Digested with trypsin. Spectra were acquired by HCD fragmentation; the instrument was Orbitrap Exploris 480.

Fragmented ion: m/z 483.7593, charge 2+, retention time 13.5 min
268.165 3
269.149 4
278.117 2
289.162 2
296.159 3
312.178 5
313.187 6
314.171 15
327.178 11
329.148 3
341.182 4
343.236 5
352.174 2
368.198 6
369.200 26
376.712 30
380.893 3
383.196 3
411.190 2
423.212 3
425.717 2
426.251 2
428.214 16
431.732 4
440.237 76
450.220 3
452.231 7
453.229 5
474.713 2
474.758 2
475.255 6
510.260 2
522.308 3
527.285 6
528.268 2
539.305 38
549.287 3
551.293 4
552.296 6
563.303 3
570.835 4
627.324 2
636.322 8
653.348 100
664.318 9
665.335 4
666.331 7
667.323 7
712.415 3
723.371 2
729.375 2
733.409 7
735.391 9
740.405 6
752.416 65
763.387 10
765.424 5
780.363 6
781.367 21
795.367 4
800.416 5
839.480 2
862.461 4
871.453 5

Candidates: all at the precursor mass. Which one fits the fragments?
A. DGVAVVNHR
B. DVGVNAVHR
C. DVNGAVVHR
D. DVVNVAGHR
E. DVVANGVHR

D
Matched b and y ions by option: 2 for A, 4 for B, 5 for C, 12 for D and 7 for E.

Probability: 99%
Fragment assignments: y2 312.178; y3 369.200; y4 440.237; y5 539.305; y6 653.348; y6 2+ 327.178; y7 752.416; y7 2+ 376.712; y8 2+ 426.251; b3 314.171; b4 428.214; b5 527.285; y3-NH3 352.174; y4-NH3 423.212; y6-NH3 636.322; y7-NH3 735.391; y7-NH3 2+ 368.198; b3-H2O 296.159; b4-NH3 411.190; b5-NH3 510.260; precursor-H2O 2+ 474.758; int. VVN 313.187